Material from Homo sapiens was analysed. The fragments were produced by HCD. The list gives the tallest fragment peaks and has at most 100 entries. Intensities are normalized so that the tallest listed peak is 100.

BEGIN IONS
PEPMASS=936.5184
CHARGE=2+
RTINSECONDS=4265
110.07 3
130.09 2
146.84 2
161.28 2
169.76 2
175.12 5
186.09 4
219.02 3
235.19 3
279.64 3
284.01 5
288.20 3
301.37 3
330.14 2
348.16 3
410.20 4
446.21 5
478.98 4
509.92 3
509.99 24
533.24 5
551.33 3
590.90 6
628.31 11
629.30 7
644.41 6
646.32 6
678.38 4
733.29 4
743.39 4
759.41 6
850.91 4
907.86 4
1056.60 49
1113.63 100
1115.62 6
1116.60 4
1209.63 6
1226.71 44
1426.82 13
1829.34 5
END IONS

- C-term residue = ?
  Arginine [R].

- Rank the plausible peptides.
  ANLM[Oxidation]SLLGPSIDSVAVLR (prob. 0.99)

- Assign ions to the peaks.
  - y1, 175.12
- b2, 186.09
- y2, 288.20
- int LM[Oxidation]S, 348.16
- b4, 446.21
- b5, 533.24
- b6-H2O, 628.31
- b6-NH3, 629.30
- y6, 644.41
- b6, 646.32
- b7, 759.41
- y10, 1056.60
- y11, 1113.63
- y12, 1226.71
- y14, 1426.82

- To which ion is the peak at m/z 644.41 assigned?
  The signal at m/z 644.41 corresponds to y6, namely the last 6 residues (SVAVLR), charge 1+.

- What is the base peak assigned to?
  m/z 1113.63 is assigned as y11, that is, the last 11 residues (GPSIDSVAVLR), charge 1+.

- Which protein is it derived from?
  DNA-directed RNA polymerase III subunit RPC5 (POLR3E, Q9NVU0), residues 295 to 312.